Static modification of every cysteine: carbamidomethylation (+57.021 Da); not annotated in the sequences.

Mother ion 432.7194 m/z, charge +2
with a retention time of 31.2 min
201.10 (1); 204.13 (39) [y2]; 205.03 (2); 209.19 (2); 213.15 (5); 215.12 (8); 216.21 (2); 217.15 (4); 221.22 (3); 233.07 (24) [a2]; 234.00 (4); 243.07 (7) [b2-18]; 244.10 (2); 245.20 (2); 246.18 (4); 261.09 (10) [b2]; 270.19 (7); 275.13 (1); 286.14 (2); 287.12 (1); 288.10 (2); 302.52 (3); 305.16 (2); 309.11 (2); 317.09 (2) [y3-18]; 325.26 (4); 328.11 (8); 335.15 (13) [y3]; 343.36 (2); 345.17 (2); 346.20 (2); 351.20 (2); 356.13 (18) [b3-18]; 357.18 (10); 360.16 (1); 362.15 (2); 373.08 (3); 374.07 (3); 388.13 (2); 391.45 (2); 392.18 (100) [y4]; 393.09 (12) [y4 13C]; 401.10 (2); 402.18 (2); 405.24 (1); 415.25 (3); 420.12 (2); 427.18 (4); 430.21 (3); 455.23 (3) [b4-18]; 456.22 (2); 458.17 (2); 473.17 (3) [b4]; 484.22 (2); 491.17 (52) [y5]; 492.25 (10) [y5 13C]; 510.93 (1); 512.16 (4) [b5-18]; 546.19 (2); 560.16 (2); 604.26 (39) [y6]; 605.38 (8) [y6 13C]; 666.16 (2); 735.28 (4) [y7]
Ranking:
1) EMLVGMGK, 0.99
Mods: none | Precursor error: -0.3 ppm | Bonds covered: 6 of 7 | Species: Bacillus subtilis

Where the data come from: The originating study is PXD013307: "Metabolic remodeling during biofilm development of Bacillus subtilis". Biological source: Bacillus subtilis subsp. subtilis NCIB 3610 = ATCC 6051 = DSM 10. Proteolysis: trypsin. The fragmentation method was HCD. Expect fragment mass errors of up to 0.5 m/z.